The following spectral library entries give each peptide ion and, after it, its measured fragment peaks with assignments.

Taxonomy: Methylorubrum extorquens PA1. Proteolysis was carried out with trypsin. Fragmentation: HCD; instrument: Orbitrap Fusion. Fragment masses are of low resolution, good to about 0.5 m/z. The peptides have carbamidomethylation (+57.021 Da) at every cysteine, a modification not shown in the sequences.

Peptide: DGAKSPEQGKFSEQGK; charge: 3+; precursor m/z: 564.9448
120.17 4 Imm-F
129.15 57 y1-H2O
130.05 6
147.04 5
173.01 12
186.14 15 y2-H2O
199.06 4
204.17 12 y2
244.22 4 b3
264.66 4
278.71 3 b6^2+
314.24 6 y3-H2O
315.22 5
332.31 8 y3
334.32 4
344.15 6
348.36 4
372.38 4 b4
412.29 7
440.85 10 y8^2+
441.50 3
442.33 5 b5-NH3
459.32 11 b5
461.36 3 y4
478.23 3
484.08 13 y13^3+
495.78 10 y9-H2O^2+
496.42 13
502.03 3
505.03 13 y9^2+
507.85 7
521.04 15 y15-H2O^3+ or y15-NH3^3+
526.92 100 y15^3+
548.39 15 y5
549.38 4 y5 isotope
553.67 11
559.38 71 precursor-H2O^3+
560.58 6
569.55 3 y10^2+
570.51 4
573.56 6 b11^2+
608.48 3
609.55 4
618.18 42 y11^2+
652.85 4
661.68 63 y12^2+
667.45 4 b7-H2O
677.40 3 y6-H2O
681.58 5 b13^2+
685.45 14 b7
690.33 4
695.46 32 y6
696.53 10 y6 isotope
708.20 3
716.66 4
725.61 23 y13^2+
726.46 5
761.09 5 y14^2+
765.60 3
783.21 5
813.55 4 b8
823.62 3 y7
880.58 9 y8
881.58 3 y8 isotope
Posterior probability: 99%

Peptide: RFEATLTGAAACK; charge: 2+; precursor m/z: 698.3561
129.27 12 a1 or y1-H2O
130.09 11
140.98 16
147.08 22 y1
157.26 23
169.11 13
175.06 17
226.29 14
239.10 11
289.16 27
307.17 40 y2
378.12 38 y3
395.29 17
429.83 21
433.62 17 b3
439.31 13
449.53 31 y4
452.50 11
462.76 15
474.42 32 b9^2+
484.41 16
487.97 23
496.51 12
504.43 14 b4
509.89 43 b10^2+
512.09 23
520.17 24
522.84 14
526.54 13
538.88 14
548.22 16
551.59 12
574.23 14
575.48 18
600.89 11
608.37 11
612.17 13
618.36 14
624.44 15
626.72 15
627.67 12
652.87 38
672.25 12
678.70 28 y7
680.66 14
689.63 100 precursor-H2O^2+
690.68 13
700.97 18
776.30 19
784.72 16
802.72 12
845.61 13
868.93 17
876.76 12 b8
877.62 11
947.78 56 b9
948.46 12
958.46 11
990.92 13
1018.64 22 b10
1089.76 55 b11
1232.73 16 b12-NH3
1250.06 28
1250.75 15
Posterior probability: 99%

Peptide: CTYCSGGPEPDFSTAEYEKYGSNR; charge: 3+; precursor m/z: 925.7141
129.11 16
146.11 17
171.04 17
181.15 17
234.10 17 a2
244.14 44 b2-H2O
262.14 30 b2
362.29 33
380.21 62
381.25 23
407.24 53
408.12 15
425.27 26 b3
433.23 15 y4
442.23 16
579.42 22
596.44 24 y5
628.68 64
629.57 22
644.56 17
696.48 17
701.10 64
702.98 28 y12^2+
755.40 17
757.46 33
758.56 17
760.16 27
761.27 15
768.45 30
769.26 36
773.72 15
776.63 17 y13^2+
777.56 22
831.56 19
834.55 17
839.40 15
840.76 31
841.72 20
864.19 17
870.68 23
871.74 15
872.89 17
873.62 33
882.74 82 y15^2+
885.21 17
900.90 16
908.21 37
909.61 15
917.05 31
919.83 43 precursor-H2O^3+
995.80 68 y17^2+
1010.89 17
1024.38 52 y18^2+
1025.02 19
1052.83 100 y19^2+
1053.62 26
1087.25 16
1095.92 53 y20^2+
1096.57 97
1097.40 40
1176.35 65 y21^2+
1198.99 32
1257.87 41 y22^2+
1375.00 20
Posterior probability: 99%

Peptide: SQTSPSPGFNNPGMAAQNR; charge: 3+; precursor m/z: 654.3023
120.16 14 Imm-F
155.07 12
166.00 14
175.24 14 y1
181.12 29
185.12 18
215.11 14
216.06 100
299.07 19
306.18 12
317.29 34 b3
368.21 12
386.34 36
416.24 44
417.35 24 y3
422.84 91 y8^2+
439.19 11
463.23 12
488.27 39 y4
508.16 14
508.77 14
513.36 14
514.28 29
522.35 14
530.38 27
531.50 92
532.43 15
533.65 26
556.49 17
559.38 72 y5
566.79 12
587.68 16
601.02 13
610.62 11 y11^2+
619.41 23
628.38 20
632.63 14
639.73 12
649.33 13
678.98 27
684.46 12
687.37 80 y13^2+
688.22 32
690.48 76 y6
697.47 14
712.03 34
714.48 15 a8
718.94 16
720.48 16
727.03 13
747.59 39 y7
773.78 24
778.77 34
779.69 22
780.36 18
795.56 12
814.40 13
844.58 99 y8
845.36 13
877.67 32
900.73 15
901.49 12
964.61 19
1062.85 14
Posterior probability: 99%

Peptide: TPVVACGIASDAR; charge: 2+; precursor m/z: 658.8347
136.04 14
153.04 14
158.16 18 y1-NH3
171.04 25 a2
172.09 15
175.11 20 y1
183.13 12
195.00 13
197.16 36
199.15 45 b2
201.06 22
213.20 17
227.26 18
231.20 15
244.17 27
246.18 41 y2
280.21 14 b3-H2O
287.43 17
296.23 29
298.04 85 b3
299.07 17
322.19 16
333.93 13
345.20 13
369.23 40 a4
370.19 16
380.75 29
397.26 54 b4
400.19 13
417.00 19
425.31 20 y8^2+
438.24 16
441.25 14
448.27 15 y4
457.90 32
458.79 17
475.53 15
479.22 28
519.38 26 y5
543.24 31
555.11 17
555.80 23
558.42 22
560.89 13
573.96 22
584.61 13
585.46 23
599.13 17
607.10 12
608.65 14 y12^2+
615.56 25
632.69 15
641.55 20
650.07 14 precursor-H2O^2+
650.80 18
684.31 12
689.61 14 y7
758.79 15
788.38 13
849.58 57 y8
864.07 13
920.54 100 y9
961.93 17
1019.64 62 y10
Posterior probability: 99%

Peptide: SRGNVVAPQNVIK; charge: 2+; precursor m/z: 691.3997
129.15 18 y1-H2O
146.98 31 y1
185.13 19
186.05 9
235.17 14
244.25 20 b2
260.21 20 y2
325.16 17
340.30 25
345.88 9
350.29 9
359.20 18 y3
380.12 9
403.36 9
415.40 12 b4
440.65 11
451.17 17
455.07 13
457.57 13
459.31 9
474.91 10
493.19 9
503.43 24
512.51 100 b10^2+
514.24 8 b5
521.97 11
543.99 11
562.15 62 b11^2+
569.87 15
574.55 11
578.51 19
579.84 9
586.28 9
594.41 10
604.16 9
613.61 59 b6
614.58 23 b6 isotope
622.58 15
626.48 12
627.71 27
629.20 16
639.34 18
653.14 19
673.39 24
682.84 23 precursor-H2O^2+
684.54 73 b7
685.51 43
686.21 13
698.65 29 y6
699.66 9 y6 isotope
769.67 48 y7
781.53 8 b8
868.85 14 y8
884.17 10
890.95 8
955.24 11
959.71 10
1023.93 13
1094.77 24
1108.53 11
1122.80 78 b11
1123.54 10
1218.76 12 b12-NH3
1235.81 19 b12
Posterior probability: 99%